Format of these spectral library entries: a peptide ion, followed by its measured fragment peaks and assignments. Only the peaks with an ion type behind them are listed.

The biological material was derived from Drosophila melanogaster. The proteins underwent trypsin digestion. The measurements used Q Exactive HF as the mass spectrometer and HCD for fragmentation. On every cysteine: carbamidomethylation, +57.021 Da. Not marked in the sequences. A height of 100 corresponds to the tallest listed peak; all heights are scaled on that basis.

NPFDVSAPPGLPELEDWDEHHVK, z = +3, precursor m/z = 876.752
  (212.102 13) (b(2))
  (227.102 15) (internal-PE)
  (243.133 14) (internal-EL)
  (252.135 15) (y(4)-17^2+)
  (342.143 13) (b(3)-17)
  (359.172 12) (b(3))
  (360.155 36) (internal-PFD)
  (365.219 25) (internal-PPGL)
  (383.239 17) (y(3))
  (457.169 15) (b(4)-17)
  (474.200 32) (b(4))
  (573.265 13) (b(5))
  (713.323 16) (b(7)-18)
  (714.317 11) (b(7)-17)
  (731.333 12) (b(7))
  (764.368 11) (y(6))
  (767.353 26) (y(12)^2+)
  (949.467 100) (y(16)^2+)
  (1065.471 17) (y(8))
  (1194.522 16) (y(9))
  (1307.614 14) (y(10))
  (1515.687 16) (y(12)-18)
  (1533.700 46) (y(12))
  (1800.845 12) (y(15))
ID confidence: 99%

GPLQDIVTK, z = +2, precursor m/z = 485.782
  (70.066 56) (P immonium)
  (72.082 18) (V immonium)
  (84.045 10) (Q-17 immonium)
  (84.081 10) (K-17 immonium)
  (86.097 100) (L/I immonium)
  (101.071 11) (Q immonium)
  (127.087 50) (a(2))
  (129.102 17) (y(1)-18)
  (130.087 11) (y(1)-17)
  (147.113 17) (y(1))
  (155.082 42) (b(2))
  (214.154 12) (internal-LQ-28)
  (242.150 10) (internal-LQ)
  (248.161 16) (y(2))
  (357.175 9) (internal-LQD)
  (457.273 9) (y(8)^2+)
  (575.341 12) (y(5))
  (686.375 11) (y(6)-17)
  (703.397 16) (y(6))
  (816.479 11) (y(7))
ID confidence: 99%

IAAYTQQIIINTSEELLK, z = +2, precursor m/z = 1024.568
  (147.112 14) (y(1))
  (185.129 52) (b(2))
  (212.102 10) (internal-TQ-18)
  (230.113 17) (internal-TQ)
  (256.165 51) (b(3))
  (260.197 13) (y(2))
  (358.173 13) (internal-TQQ)
  (471.253 13) (internal-TQQI)
  (502.327 13) (y(4))
  (718.398 13) (y(6))
  (776.396 28) (b(7))
  (819.442 11) (y(7))
  (889.474 14) (b(8))
  (933.486 48) (y(8))
  (1046.577 64) (y(9))
  (1159.656 100) (y(10))
  (1272.729 49) (y(11))
  (1383.768 15) (y(12)-17)
  (1400.799 19) (y(12))
  (1629.904 29) (y(14))
ID confidence: 99%

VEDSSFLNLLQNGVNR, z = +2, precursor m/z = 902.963
  (175.119 25) (y(1))
  (201.124 32) (a(2))
  (228.134 11) (internal-LN)
  (229.118 23) (b(2))
  (289.162 11) (y(2))
  (445.251 10) (y(4))
  (559.294 32) (y(5))
  (670.328 23) (y(6)-17)
  (687.353 61) (y(6))
  (800.442 68) (y(7))
  (913.524 37) (y(8))
  (1027.565 100) (y(9))
  (1140.655 68) (y(10))
  (1287.716 31) (y(11))
  (1374.734 14) (y(12))
  (1576.817 11) (y(14))
ID confidence: 99%

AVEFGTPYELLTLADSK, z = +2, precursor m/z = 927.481
  (136.076 20) (Y immonium)
  (143.118 56) (a(2))
  (171.113 59) (b(2))
  (234.145 17) (y(2))
  (243.135 10) (internal-EL)
  (261.124 9) (internal-PY)
  (300.155 33) (b(3))
  (390.165 12) (internal-PYE)
  (533.294 12) (y(5))
  (616.337 9) (y(6)-18)
  (625.342 9) (y(11)^2+)
  (634.333 10) (y(6))
  (666.863 13) (y(12)-18^2+)
  (747.417 14) (y(7))
  (989.548 18) (y(9))
  (1249.661 100) (y(11))
  (1407.722 18) (y(13))
ID confidence: 99%